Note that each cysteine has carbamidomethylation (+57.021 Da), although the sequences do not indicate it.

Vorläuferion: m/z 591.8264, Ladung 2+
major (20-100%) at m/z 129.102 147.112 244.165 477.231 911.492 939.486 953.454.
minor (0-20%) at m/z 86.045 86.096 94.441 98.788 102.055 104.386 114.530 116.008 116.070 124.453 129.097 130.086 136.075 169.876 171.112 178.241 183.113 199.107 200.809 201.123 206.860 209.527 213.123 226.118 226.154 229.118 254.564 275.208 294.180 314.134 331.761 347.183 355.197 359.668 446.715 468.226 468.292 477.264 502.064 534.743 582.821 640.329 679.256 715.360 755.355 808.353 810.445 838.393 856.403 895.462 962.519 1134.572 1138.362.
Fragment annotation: 147.112 -> y1; 244.165 -> y2; 715.360 -> y7; 213.123 -> b2; 468.292 -> b4; 810.445 -> b8; 939.486 -> b9; 129.102 -> y1-H2O; 130.086 -> y1-NH3; 226.154 -> y2-H2O; 355.197 -> y3-H2O; 294.180 -> b3-H2O; 911.492 -> a9; 582.821 -> precursor-H2O++; 102.055 -> Imm-E
Top candidate: [+26.0157]-VSVRPSGTEPK, 85%
PTMs: an acetaldehyde adduct on the N-terminus | Intensity explained: 54% | Cleavages seen: 5 of 10 | Neutral mass: 1181.638 Da | Residues the ladder does not order: V1-S2, V3-R4, P5-T8

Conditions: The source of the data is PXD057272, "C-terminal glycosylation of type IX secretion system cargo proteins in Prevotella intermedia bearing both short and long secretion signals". The sample under study is from Prevotella intermedia ATCC 25611 = DSM 20706. Conditions of this sample: strain: ATCC 25611; medium: brain-heart infusion and tryptic soy broth with hemin, vitamin K and cysteine; time: 24 h growth. Protease used: trypsin. Instrument and fragmentation method: Orbitrap Fusion Lumos, HCD.